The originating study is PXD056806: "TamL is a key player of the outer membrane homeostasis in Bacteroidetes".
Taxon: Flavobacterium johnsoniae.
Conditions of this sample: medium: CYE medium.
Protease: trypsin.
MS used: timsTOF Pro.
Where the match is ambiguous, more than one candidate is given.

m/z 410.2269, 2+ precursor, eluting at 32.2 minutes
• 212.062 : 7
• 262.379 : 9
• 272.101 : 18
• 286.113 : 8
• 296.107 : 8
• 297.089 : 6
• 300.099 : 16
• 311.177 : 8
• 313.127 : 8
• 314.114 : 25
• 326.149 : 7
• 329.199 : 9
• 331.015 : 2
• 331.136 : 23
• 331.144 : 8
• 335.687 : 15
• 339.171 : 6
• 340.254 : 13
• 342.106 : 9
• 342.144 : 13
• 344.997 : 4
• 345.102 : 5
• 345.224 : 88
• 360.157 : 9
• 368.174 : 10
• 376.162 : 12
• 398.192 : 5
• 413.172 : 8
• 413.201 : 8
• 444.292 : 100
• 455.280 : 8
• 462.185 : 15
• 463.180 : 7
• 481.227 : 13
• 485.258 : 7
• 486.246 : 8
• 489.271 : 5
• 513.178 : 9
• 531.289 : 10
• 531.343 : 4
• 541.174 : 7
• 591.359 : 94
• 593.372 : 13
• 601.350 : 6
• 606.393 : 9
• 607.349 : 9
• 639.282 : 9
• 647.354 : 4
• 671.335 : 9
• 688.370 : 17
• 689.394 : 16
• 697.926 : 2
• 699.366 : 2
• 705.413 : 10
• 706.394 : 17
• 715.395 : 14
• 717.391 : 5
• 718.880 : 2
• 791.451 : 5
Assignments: 345.22: y3 +GLR; 444.29: y4 +V; 591.36: y5 +F; 705.41: y6 +N; 376.16: b3 +NNF; 688.37: y6-NH3
Peptide matches:
- NNFVGLR - 0.95
Modifications: none
Chemical formula: C36H58N12O10
Matched intensity: 40%
Backbone bonds with an ion: 4 of 6
Precursor neutral mass: 818.439 Da
Peptide ends: one end was not made by the enzyme